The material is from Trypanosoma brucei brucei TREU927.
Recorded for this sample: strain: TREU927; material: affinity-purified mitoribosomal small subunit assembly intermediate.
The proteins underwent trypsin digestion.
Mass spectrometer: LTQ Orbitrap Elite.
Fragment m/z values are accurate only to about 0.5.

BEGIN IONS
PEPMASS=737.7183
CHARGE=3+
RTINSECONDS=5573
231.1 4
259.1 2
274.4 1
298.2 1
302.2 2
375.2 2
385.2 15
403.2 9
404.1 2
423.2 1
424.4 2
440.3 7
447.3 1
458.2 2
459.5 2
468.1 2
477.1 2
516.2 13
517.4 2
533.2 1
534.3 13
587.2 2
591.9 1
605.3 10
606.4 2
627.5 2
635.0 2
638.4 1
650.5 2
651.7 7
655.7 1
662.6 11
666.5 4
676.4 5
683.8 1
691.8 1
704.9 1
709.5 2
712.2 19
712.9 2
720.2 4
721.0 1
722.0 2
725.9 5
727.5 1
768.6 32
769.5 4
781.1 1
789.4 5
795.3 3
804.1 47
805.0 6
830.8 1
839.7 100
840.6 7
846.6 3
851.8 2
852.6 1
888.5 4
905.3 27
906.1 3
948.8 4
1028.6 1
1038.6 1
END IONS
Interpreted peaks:
477.1  y8++
662.6  y11++
712.2  y12++
768.6  y13++
804.1  y14++
839.7  y15++
905.3  y16++
948.8  y17++
259.1  b2
403.2  b4
534.3  b5
605.3  b6
676.4  b7
789.4  b8
888.5  b9
385.2  b4-H2O
516.2  b5-H2O
587.2  b6-H2O
231.1  a2
375.2  a4
404.1  b4 M+1
517.4  b5-H2O M+1
606.4  b6 M+1
Possible identities: {"(-17.03)-QFGSMAALVEELVIHASNRR": "99%"}
Modified residues: cyclisation to pyroglutamate on the N-terminus
Chemical formula: C96H155N29O29S
Calculated monoisotopic mass: 2210.1266 Da
Mass error: +2.9 ppm
Intensity explained: 78%
Backbone bonds with an ion: 9 of 19
Protein's organism: Trypanosoma brucei
Observed mass: 2210.133 Da
Order not fixed by the main ion series: Q1-F2, E10-L12, V13-R20